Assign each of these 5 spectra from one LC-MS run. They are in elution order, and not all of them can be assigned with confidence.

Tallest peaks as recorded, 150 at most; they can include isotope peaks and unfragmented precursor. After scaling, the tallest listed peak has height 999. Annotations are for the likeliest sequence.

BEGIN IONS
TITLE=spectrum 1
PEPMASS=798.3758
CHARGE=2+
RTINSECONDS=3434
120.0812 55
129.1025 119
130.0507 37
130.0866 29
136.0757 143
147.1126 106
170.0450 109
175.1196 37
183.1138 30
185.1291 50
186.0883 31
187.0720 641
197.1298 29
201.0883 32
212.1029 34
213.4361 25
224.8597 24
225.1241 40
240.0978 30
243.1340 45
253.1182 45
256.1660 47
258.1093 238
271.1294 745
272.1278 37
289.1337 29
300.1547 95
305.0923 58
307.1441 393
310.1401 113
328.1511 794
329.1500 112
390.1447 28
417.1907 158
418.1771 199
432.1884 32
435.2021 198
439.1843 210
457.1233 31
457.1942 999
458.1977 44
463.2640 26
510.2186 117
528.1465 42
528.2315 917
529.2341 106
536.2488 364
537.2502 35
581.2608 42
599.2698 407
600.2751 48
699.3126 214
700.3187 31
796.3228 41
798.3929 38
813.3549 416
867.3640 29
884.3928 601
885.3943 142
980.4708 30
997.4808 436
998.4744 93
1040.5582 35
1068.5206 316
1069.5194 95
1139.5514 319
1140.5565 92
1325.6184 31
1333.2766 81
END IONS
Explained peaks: 147.11 y1, 307.14 y2, 435.20 y3, 536.25 y4, 699.31 y5, 813.35 y6, 884.39 y7, 997.48 y8, 1068.52 y9, 1139.55 y10, 1325.62 y12, 271.13 b2, 328.15 b3, 457.19 b4, 528.23 b5, 599.27 b6, 129.10 y1-18, 130.09 y1-17, 289.13 y2-18, 417.19 y3-18, 418.18 y3-17, 796.32 y6-17, 867.36 y7-17, 253.12 b2-18, 310.14 b3-18, 439.18 b4-18, 510.22 b5-18, 581.26 b6-18, 130.05 a1, 243.13 a2, 300.15 a3, 185.13 internal AL, 186.09 internal AN, 187.07 internal GE, 201.09 internal EA, 240.10 internal GEA-18, 256.17 internal AAL, 258.11 internal GEA, 390.14 internal TQC(cam), 136.08 imm. Y, 458.20 b4+i, 529.23 b5+i, 537.25 y4+i, 600.28 b6+i, 700.32 y5+i, 885.39 y7+i, 1069.52 y9+i, 1140.56 y10+i
Putative peptide: (fo)-ELGEAALANYTQC(cam)K
Confidence: 90%
Calculated monoisotopic mass: 1594.7297 Da | Error: +4.6 ppm | Measured neutral mass: 1594.737 Da

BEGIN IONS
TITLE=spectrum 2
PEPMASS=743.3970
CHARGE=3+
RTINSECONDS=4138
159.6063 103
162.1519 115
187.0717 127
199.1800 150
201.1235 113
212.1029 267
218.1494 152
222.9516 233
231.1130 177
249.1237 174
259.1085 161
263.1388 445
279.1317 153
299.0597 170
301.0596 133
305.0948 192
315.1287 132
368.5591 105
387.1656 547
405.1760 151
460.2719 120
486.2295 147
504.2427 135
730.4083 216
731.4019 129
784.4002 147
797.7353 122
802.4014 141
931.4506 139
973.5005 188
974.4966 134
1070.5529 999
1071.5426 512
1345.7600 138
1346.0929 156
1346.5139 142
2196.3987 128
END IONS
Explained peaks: 218.15 y2, 460.27 y4, 730.41 y7, 973.50 y9, 1070.55 y10, 405.18 b3, 504.24 b4, 802.40 b7, 931.45 b8, 201.12 y2-17, 259.11 b2-18, 387.17 b3-18, 486.23 b4-18, 784.40 b7-18, 249.12 a2, 187.07 internal EG, 212.10 internal PN, 315.13 internal NAE, 974.50 y9+i
Putative peptide: EFQVLNAELLPNEGNVELAK isolated at M+1
Confidence: 90%
Calculated monoisotopic mass: 2226.1532 Da | Measured neutral mass: 2227.169 Da (M+1 peak)

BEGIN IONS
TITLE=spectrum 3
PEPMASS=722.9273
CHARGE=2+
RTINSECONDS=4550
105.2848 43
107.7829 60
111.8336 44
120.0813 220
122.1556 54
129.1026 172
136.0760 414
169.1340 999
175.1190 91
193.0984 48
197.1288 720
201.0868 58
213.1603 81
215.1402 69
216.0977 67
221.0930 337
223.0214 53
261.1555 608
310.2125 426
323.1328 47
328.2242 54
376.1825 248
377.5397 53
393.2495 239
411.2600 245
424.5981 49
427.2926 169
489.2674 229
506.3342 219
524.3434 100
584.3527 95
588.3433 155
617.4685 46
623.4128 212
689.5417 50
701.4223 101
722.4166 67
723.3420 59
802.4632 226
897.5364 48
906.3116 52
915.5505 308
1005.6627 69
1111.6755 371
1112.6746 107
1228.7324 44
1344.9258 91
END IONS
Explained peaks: 261.16 y2, 376.18 y3, 489.27 y4, 588.34 y5, 701.42 y6, 802.46 y7, 915.55 y8, 1111.68 y10, 221.09 b2, 129.10 y1-18, 897.54 y8-18, 193.10 a2, 310.21 internal IPV, 328.22 internal LTI, 411.26 internal PVLT, 427.29 internal VLTI, 524.34 internal PVLTI, 623.41 internal PVLTIV, 136.08 imm. Y, 1112.67 y10+i
Putative peptide: YGIPVLTIVLN(deam)NK
Confidence: 95%
Calculated monoisotopic mass: 1443.8337 Da | Error: +4.4 ppm | Measured neutral mass: 1443.840 Da

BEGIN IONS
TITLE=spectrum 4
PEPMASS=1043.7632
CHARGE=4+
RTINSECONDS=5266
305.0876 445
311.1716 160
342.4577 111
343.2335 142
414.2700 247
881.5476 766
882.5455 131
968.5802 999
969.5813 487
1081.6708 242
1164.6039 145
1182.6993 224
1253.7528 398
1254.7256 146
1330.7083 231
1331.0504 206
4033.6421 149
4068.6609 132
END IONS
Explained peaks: 343.23 y3, 414.27 y4, 881.55 y9, 968.58 y10, 1081.67 y11, 1182.70 y12, 1253.75 y13, 311.17 b3, 1164.60 b11, 882.55 y9+i, 969.58 y10+i
Putative peptide: NVPLPETADQVQC(cam)DEDQC(cam)NDLISYIATISPVLASAPVK isolated at M+1
Confidence: 40%
Lower-ranked matches: NVPLPETADQVQC(cam)DEDQC(cam)N(deam)DLISYIATISPVLASAPVK 10%
The 1 Da shift has two readings: isotope or deamidation.
Measured neutral mass: 4171.024 Da (M+1 peak)

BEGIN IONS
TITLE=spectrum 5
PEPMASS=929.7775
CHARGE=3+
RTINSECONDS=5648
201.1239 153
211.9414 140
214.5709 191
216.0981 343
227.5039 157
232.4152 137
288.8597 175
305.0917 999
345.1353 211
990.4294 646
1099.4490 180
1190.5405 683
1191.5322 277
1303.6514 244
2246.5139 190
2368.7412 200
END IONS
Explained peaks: 990.43 y8, 1190.54 y10, 1303.65 y11, 216.10 b2, 345.14 b3, 1099.45 b9, 201.12 internal LS
Putative peptide: NTEFFTEMVVDAVLSLDQEDLNEK isolated at M+1
Confidence: 60%
Measured neutral mass: 2786.311 Da (M+1 peak)

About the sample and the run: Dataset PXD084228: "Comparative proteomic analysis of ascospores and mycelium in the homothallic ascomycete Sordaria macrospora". Sample origin: Sordaria macrospora. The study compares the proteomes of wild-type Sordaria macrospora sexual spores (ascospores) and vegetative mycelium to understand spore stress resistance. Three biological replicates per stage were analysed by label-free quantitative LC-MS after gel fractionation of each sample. Sample details: genotype: wild type; medium: SWG medium. Proteins were subjected to digestion with trypsin. MS instrument: Q Exactive HF | fragmentation: HCD.